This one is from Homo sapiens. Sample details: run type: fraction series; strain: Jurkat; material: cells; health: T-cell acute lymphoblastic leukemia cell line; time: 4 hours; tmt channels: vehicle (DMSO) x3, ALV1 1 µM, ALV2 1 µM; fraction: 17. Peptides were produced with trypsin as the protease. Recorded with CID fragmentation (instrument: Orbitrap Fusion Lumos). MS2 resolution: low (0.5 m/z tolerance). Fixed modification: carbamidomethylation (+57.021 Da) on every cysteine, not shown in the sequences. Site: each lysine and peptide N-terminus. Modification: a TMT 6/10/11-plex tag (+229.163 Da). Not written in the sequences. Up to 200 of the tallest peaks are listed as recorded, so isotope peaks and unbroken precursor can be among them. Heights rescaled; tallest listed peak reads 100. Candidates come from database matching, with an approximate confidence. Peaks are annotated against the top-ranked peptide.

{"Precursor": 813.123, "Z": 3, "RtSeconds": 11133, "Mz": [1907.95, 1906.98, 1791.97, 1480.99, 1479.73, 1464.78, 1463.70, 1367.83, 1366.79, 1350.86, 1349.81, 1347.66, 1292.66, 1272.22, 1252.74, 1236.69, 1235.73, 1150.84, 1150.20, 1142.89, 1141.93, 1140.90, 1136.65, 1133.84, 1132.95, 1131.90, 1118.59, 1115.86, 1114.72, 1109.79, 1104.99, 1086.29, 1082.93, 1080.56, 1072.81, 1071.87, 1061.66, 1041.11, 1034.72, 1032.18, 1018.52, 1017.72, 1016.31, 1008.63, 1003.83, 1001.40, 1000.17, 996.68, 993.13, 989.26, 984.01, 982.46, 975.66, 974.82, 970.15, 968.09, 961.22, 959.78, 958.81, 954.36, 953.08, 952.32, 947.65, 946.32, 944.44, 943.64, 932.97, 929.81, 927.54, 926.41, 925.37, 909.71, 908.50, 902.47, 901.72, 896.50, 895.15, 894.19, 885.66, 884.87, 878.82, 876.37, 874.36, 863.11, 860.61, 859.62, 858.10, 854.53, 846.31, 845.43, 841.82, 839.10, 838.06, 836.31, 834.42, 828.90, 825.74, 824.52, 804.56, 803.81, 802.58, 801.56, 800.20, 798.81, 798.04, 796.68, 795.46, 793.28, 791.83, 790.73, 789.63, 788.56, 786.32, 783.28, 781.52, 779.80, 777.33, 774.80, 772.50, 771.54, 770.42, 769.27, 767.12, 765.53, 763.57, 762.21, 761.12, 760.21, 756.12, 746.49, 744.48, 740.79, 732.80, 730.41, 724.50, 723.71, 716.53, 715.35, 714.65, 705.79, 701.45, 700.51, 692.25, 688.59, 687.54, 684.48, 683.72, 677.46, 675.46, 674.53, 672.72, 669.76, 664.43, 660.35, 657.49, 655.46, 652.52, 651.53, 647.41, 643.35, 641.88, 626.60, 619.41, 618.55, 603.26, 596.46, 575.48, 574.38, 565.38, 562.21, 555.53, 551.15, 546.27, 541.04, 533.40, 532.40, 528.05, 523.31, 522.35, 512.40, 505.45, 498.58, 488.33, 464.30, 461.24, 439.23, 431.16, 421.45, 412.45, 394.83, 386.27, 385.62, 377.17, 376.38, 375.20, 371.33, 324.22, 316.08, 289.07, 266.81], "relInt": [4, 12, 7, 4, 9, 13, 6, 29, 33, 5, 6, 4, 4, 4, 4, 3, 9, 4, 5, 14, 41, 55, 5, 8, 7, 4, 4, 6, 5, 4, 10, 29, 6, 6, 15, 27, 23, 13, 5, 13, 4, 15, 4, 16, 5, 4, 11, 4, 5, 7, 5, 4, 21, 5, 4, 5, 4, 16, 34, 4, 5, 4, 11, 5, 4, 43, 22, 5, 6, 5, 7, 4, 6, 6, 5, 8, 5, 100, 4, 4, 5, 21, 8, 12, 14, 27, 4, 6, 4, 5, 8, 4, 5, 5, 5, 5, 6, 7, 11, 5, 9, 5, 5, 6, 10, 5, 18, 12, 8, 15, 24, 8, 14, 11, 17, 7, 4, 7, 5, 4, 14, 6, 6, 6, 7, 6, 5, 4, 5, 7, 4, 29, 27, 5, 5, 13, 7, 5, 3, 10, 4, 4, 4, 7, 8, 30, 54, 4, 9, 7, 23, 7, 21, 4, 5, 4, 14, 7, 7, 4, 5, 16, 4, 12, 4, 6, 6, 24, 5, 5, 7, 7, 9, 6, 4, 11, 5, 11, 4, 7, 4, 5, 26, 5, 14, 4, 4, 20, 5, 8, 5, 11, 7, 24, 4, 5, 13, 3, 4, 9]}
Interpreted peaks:
y2(2+): 266.81
y3(2+): 324.22
y1: 376.38
b6(2+): 394.83
b3: 461.24
y2: 532.40
y2 iso1: 533.40
b4: 574.38
b4 iso1: 575.48
y3: 647.41
y9(2+): 683.72
b5: 687.54
y10(2+): 740.79
y4-18: 744.48
b6: 788.56
b7: 859.62
b7 iso1: 860.61
y13(2+): 876.37
y14(2+): 932.97
b8: 958.81
b8 iso1: 959.78
y6: 996.68
y16-18(2+): 1008.63
y16(2+): 1017.72
b9: 1071.87
b9 iso1: 1072.81
y7: 1109.79
y8-17: 1252.74
y9: 1366.79
y9 iso1: 1367.83
y10: 1479.73
Proposed sequence: SSGILTAVLPCLAYDDRK
Estimated probability: 0.99
Modifications: only the fixed ones
Elemental formula: C102[13C]8H183N25[15N]2O32S
Bond coverage: 13 of 17
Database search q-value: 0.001
Source protein: Protein VAC14 homolog (VAC14, Q08AM6)
Protein positions: 297-314
Organism: Homo sapiens
Precursor neutral mass: 2436.347 Da
Peptide ends: one end was not made by the enzyme